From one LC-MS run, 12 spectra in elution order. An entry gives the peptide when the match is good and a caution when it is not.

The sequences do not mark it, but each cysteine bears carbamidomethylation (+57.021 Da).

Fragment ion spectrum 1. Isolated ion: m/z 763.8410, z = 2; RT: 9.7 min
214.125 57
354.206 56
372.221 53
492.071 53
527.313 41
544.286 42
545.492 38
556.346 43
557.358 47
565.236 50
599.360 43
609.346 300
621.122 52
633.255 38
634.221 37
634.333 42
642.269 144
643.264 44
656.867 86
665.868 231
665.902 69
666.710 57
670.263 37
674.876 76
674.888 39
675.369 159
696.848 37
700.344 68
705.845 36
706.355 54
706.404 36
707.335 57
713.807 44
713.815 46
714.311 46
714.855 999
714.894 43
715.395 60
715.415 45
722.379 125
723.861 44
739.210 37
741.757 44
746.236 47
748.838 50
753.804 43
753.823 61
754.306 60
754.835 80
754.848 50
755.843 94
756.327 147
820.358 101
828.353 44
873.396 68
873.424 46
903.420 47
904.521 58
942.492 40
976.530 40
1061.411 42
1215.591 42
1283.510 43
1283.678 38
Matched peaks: 372.22 (y3) | 820.36 (y7) | 565.24 (y9²⁺) | 707.34 (b6) | 1283.51 (b11) | 642.27 (b11²⁺) | 722.38 (y7-H3PO4) | 1215.59 (y11-H3PO4) | 609.35 (b6-H3PO4) | 706.40 (b7-H3PO4) | 873.40 (b8-H3PO4) | 633.26 (b11-H2O²⁺) | 714.86 (precursor-H3PO4²⁺) | 754.84 (precursor-H2O²⁺)
Proposed peptide: GRPSKT[+79.9663]PS[+79.9663]PSQPK
Posterior probability: 0.75
Other possibilities: GRPSKT[+79.9663]PSPS[+79.9663]QPK 0.15; GRPS[+79.9663]KTPS[+79.9663]PSQPK 0.05

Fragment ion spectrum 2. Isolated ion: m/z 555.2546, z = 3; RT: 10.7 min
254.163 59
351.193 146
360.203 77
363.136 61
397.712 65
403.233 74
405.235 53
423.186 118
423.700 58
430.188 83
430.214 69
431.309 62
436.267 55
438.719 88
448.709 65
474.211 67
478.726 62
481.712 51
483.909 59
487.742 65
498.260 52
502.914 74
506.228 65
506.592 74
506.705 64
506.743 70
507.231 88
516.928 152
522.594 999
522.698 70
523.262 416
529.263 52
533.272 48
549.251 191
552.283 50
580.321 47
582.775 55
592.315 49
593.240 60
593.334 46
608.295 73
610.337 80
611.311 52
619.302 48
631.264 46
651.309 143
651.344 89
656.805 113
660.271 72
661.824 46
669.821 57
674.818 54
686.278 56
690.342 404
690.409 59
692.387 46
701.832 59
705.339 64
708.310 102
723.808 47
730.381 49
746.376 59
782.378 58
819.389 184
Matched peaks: 403.23 (y4) | 619.30 (y6) | 690.34 (y7) | 819.39 (y8) | 478.73 (y9²⁺) | 254.16 (b2) | 708.31 (b6) | 423.19 (b7²⁺) | 631.26 (b11²⁺) | 723.81 (b13²⁺) | 656.81 (y13-H3PO4²⁺) | 705.34 (y14-H3PO4²⁺) | 436.27 (b4-H3PO4) | 610.34 (b6-H3PO4) | 438.72 (b8-H3PO4²⁺) | 674.82 (b13-H3PO4²⁺) | 522.59 (precursor-H3PO4³⁺) | 549.25 (precursor-H2O³⁺)
Proposed peptide: RPLS[+79.9663]SSHEASEGQAK
Posterior probability: 0.55
Other possibilities: RPLSS[+79.9663]SHEASEGQAK 0.20; RPLSSS[+79.9663]HEASEGQAK 0.20

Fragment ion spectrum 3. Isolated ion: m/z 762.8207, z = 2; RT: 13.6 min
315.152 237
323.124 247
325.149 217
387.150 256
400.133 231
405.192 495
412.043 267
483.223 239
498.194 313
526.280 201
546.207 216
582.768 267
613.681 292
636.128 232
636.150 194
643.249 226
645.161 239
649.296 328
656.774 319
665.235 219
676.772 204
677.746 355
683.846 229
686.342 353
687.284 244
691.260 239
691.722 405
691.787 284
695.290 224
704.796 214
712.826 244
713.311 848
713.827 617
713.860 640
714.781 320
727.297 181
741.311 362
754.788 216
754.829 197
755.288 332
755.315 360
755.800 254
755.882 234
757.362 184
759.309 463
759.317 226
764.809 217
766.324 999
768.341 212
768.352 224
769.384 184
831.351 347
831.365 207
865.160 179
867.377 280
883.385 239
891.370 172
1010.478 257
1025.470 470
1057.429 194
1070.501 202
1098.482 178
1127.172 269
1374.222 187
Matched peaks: 695.29 (y7) | 766.32 (y8) | 867.38 (y9) | 691.79 (y14²⁺) | 727.30 (y15²⁺) | 759.32 (b8) | 526.28 (y6-H3PO4) | 769.38 (y9-H3PO4) | 741.31 (b8-H2O) | 883.39 (b10-H2O) | 1098.48 (b13-H3PO4) | 713.83 (precursor-H3PO4²⁺) | 387.15 (int(AGEE))
Proposed peptide: AAAGEEETAAAGS[+79.9663]PGR
Posterior probability: 0.90
Calculated mass: 1523.6253 Da

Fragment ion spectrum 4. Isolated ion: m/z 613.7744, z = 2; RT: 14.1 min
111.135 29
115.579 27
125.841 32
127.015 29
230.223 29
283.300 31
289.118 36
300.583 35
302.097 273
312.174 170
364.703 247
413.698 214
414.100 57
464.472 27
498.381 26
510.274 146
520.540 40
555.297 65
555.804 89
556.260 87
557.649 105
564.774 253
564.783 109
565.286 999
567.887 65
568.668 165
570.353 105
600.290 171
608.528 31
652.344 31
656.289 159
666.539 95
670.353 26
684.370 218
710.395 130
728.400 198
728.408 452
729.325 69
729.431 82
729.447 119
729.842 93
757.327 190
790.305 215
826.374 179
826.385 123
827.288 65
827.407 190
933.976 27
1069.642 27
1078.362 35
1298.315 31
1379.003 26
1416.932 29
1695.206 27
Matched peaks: 729.33 (y6) | 826.39 (y7) | 413.70 (y7²⁺) | 556.26 (y10²⁺) | 302.10 (b3) | 656.29 (b7) | 728.41 (y7-H3PO4) | 364.70 (y7-H3PO4²⁺) | 826.37 (b9-H3PO4) | 564.78 (precursor-H3PO4²⁺)
Proposed peptide: DADVPGTS[+79.9663]TRK
Posterior probability: 0.45
Other possibilities: DADVPGTST[+79.9663]RK 0.35; DADVPGT[+79.9663]STRK 0.15

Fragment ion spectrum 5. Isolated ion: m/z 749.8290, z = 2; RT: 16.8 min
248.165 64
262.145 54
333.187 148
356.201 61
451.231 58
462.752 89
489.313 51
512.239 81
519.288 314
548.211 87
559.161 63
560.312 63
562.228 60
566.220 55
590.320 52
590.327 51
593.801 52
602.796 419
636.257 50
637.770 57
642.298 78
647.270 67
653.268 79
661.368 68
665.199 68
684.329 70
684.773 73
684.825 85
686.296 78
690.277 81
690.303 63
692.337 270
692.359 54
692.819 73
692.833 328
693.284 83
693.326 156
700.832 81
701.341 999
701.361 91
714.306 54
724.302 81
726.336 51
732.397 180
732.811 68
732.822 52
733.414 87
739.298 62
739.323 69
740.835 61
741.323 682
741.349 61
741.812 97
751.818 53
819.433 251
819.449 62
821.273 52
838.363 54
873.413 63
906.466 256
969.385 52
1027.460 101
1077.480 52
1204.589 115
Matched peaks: 248.17 (y2) | 636.26 (y11²⁺) | 693.28 (y12²⁺) | 684.77 (y12-NH3²⁺) | 512.24 (b5-H3PO4) | 838.36 (b8-H3PO4) | 700.83 (precursor-H3PO4²⁺) | 741.32 (precursor-NH3²⁺)
Proposed peptide: LNQSS[+79.9663]PDNVTDTK
Posterior probability: 0.45
Other possibilities: LNQS[+79.9663]SPDNVTDTK 0.30; LNQSSPDNVT[+79.9663]DTK 0.10

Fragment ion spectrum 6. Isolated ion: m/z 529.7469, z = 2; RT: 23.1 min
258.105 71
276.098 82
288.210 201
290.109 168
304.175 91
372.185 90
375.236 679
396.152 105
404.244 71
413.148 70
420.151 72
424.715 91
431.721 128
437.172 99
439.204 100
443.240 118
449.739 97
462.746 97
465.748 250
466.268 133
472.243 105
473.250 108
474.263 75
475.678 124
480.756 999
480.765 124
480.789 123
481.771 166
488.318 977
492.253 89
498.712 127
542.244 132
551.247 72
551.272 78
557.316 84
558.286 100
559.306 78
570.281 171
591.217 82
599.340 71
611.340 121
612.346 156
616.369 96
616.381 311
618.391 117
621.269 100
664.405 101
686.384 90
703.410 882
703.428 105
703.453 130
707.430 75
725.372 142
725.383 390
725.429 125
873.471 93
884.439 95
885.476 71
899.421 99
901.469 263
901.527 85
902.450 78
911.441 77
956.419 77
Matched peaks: 375.24 (y3) | 488.32 (y4) | 616.38 (y5) | 703.41 (y6) | 599.34 (y5-NH3) | 686.38 (y6-NH3) | 873.47 (y8-H2O) | 258.11 (b3-H3PO4) | 480.76 (precursor-H3PO4²⁺)
Proposed peptide: S[+79.9663]STSQISLR
Posterior probability: 0.50
Other possibilities: SS[+79.9663]TSQISLR 0.40; SST[+79.9663]SQISLR 0.05

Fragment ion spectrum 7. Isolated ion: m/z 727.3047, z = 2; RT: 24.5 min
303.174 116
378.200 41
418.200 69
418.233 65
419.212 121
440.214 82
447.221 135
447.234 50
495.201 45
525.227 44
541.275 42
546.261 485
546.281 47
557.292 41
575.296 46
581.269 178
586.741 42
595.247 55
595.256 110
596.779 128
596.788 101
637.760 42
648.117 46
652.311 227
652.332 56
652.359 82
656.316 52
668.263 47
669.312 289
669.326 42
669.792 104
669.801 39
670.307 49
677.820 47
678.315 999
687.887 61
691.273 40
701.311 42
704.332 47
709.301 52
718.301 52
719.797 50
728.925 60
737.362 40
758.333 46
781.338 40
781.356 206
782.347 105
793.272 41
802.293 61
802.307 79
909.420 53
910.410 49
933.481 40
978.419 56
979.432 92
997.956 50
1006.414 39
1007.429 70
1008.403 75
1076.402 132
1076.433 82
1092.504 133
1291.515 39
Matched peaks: 303.17 (y2) | 418.20 (y3) | 581.27 (y4) | 652.31 (y5) | 781.36 (y6) | 909.42 (y7) | 1076.40 (y8) | 595.25 (y9²⁺) | 378.20 (b3) | 802.31 (b6) | 978.42 (y8-H3PO4) | 546.26 (y9-H3PO4²⁺) | 586.74 (y9-NH3²⁺) | 596.78 (y10-H3PO4²⁺) | 447.22 (b4-H3PO4) | 704.33 (b6-H3PO4) | 678.32 (precursor-H3PO4²⁺) | 718.30 (precursor-H2O²⁺)
Proposed peptide: YTIS[+79.9663]QEAYDQR
Posterior probability: 0.99
Calculated mass: 1452.5922 Da

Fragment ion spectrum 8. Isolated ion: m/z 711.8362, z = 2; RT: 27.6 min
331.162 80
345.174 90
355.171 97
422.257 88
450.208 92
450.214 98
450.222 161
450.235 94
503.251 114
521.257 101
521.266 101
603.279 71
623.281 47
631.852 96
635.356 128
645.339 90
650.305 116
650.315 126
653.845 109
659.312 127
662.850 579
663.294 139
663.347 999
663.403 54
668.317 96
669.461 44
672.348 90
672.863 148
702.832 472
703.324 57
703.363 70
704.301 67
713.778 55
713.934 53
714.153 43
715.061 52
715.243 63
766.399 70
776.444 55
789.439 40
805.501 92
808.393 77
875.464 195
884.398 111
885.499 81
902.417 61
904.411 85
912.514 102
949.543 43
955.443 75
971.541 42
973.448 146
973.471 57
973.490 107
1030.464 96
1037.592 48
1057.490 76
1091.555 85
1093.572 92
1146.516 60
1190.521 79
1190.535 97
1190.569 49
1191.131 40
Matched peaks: 450.22 (y4) | 521.26 (y5) | 355.17 (b3) | 902.42 (b8) | 973.45 (b9) | 659.31 (b12²⁺) | 331.16 (y3-H2O) | 503.25 (y5-H2O) | 703.36 (y7-H3PO4) | 884.40 (b8-H2O) | 875.46 (b9-H3PO4) | 955.44 (b9-H2O) | 1091.56 (b11-H3PO4) | 650.31 (b12-H2O²⁺) | 662.85 (precursor-H3PO4²⁺) | 702.83 (precursor-H2O²⁺) | 703.32 (precursor-NH3²⁺) | 345.17 (int(TDK))
Proposed peptide: [-17.0265]-QRSLGPS[+79.9663]LATDKS
Posterior probability: 0.90
Other possibilities: [-17.0265]-QRS[+79.9663]LGPSLATDKS 0.10
Calculated mass: 1421.6552 Da

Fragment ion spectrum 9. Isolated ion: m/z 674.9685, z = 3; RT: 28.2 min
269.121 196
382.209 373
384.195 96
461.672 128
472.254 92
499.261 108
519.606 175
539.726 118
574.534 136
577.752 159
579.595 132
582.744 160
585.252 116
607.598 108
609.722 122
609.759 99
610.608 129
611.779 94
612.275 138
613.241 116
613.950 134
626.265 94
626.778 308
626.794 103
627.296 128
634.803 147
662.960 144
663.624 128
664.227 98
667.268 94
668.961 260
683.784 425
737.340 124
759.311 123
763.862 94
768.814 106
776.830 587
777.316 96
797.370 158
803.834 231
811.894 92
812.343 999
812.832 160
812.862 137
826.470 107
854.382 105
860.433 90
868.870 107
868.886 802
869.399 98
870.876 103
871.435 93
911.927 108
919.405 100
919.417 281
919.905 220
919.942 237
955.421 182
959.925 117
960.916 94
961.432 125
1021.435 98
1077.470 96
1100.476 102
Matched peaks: 1077.47 (y9) | 582.74 (y10²⁺) | 626.27 (y11²⁺) | 683.78 (y12²⁺) | 776.83 (y13²⁺) | 812.34 (y14²⁺) | 868.89 (y15²⁺) | 579.60 (y15³⁺) | 919.41 (y16²⁺) | 634.80 (y12-H3PO4²⁺) | 803.83 (y14-NH3²⁺) | 269.12 (b3-H2O) | 382.21 (b4-H2O) | 668.96 (precursor-H2O³⁺) | 472.25 (int(TLAW))
Proposed peptide: NATLAWDSSHSSIQNS[+79.9663]PK
Posterior probability: 0.65
Other possibilities: NATLAWDSSHSS[+79.9663]IQNSPK 0.15

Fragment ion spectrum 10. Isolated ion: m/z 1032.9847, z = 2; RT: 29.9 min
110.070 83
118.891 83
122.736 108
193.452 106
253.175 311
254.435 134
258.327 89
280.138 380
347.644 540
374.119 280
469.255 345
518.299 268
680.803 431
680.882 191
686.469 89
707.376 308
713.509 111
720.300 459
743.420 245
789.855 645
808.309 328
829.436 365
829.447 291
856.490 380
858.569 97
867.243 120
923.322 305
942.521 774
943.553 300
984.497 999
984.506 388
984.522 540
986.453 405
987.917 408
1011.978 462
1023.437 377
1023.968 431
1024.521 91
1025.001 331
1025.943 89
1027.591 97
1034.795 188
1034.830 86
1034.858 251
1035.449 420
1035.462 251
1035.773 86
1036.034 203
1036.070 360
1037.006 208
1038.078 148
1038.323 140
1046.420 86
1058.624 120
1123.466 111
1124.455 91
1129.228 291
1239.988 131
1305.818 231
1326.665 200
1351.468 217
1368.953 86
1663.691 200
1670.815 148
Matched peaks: 829.44 (y7) | 942.52 (y8) | 1670.82 (y15) | 923.32 (b8) | 1023.97 (precursor-H2O²⁺)
Proposed peptide: RAS[+79.9663]PNSDDTVLSPQELQK
Posterior probability: 0.85
Other possibilities: RASPNS[+79.9663]DDTVLSPQELQK 0.05
Calculated mass: 2063.9525 Da

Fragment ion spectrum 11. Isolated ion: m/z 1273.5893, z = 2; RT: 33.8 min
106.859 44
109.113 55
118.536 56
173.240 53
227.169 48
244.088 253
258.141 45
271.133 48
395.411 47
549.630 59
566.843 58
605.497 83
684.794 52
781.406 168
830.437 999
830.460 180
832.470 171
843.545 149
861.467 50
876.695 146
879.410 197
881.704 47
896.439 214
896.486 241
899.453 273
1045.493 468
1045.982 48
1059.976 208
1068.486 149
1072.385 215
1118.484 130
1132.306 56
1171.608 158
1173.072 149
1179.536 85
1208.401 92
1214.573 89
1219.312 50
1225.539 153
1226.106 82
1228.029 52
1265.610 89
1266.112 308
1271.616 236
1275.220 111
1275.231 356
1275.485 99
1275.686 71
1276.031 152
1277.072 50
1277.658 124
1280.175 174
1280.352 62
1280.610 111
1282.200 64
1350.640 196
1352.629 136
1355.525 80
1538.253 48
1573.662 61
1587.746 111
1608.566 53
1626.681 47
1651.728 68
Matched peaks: 830.44 (y7) | 1350.64 (y11) | 1045.49 (y19²⁺) | 244.09 (b3) | 896.44 (b10) | 1068.49 (b12) | 879.41 (b10-NH3) | 1179.54 (b13-NH3)
Proposed peptide: DGAVNGPSVVGDQT[+79.9663]PIEPQTSIER
Posterior probability: 0.90
Calculated mass: 2545.1697 Da

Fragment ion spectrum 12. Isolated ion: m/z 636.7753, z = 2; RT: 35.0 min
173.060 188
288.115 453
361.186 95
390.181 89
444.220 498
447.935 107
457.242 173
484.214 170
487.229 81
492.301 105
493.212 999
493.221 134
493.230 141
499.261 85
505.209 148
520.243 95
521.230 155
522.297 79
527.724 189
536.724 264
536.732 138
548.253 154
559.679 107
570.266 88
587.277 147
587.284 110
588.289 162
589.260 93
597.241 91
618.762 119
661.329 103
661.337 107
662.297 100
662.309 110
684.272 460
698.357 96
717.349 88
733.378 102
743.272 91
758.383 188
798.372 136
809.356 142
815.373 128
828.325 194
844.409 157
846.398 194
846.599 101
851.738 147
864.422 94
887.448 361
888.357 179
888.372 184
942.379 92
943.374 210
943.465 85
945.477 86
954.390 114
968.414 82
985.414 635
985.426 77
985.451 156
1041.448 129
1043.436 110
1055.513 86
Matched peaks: 597.24 (y4) | 684.27 (y5) | 888.37 (y7) | 985.41 (y8) | 493.21 (y8²⁺) | 536.73 (y9²⁺) | 288.12 (b3) | 589.26 (b6) | 499.26 (y4-H3PO4) | 887.45 (y8-H3PO4) | 444.22 (y8-H3PO4²⁺) | 527.72 (y9-H2O²⁺)
Proposed peptide: EASPGFSWS[+79.9663]PK
Posterior probability: 0.90
Calculated mass: 1271.5224 Da

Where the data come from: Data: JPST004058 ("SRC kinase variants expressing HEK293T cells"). The sample under study is from Homo sapiens. Sample details: strain: HEK293T; material: cell lysate; extract: TiO2 phosphopeptide enrichment. Protein digestion was performed with trypsin.